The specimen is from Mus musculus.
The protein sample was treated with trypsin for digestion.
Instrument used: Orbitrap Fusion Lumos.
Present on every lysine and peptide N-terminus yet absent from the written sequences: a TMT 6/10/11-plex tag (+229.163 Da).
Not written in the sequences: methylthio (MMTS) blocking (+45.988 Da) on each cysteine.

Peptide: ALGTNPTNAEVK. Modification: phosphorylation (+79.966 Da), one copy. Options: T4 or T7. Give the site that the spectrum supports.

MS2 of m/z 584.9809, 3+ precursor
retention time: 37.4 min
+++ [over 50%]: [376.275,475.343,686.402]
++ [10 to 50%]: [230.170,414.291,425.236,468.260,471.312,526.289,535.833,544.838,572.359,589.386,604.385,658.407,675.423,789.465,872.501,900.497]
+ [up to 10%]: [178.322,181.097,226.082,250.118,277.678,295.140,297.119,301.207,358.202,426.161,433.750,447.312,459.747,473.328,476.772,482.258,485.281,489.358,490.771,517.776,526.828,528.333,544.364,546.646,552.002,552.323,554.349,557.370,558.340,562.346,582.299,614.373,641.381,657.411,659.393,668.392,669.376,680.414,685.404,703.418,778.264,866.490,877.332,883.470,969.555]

Judged by b4 at 572.359 and b5 at 686.402, the fit is to T7 and not to T4. The location is T7: ALGTNPT(ph)NAEVK.

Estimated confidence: 99%
Ions assigned: 686.402: b5; 376.275: y1; 475.343: y2; 604.385: y3; 230.170: cleaved tag; 675.423: y4; 572.359: b4; 471.312: b3; 658.407: a5; 789.465: y5; 872.501: y6-H3PO4; 414.291: b2; 301.207: b1; 554.349: b4-H2O; 668.392: b5-H2O; 866.490: b7-H3PO4; 544.364: a4; 669.376: b5-NH3; 552.323: precursor-H3PO4+++; 657.411: y4-H2O; 969.555: y7-H3PO4; 485.281: y7-H3PO4++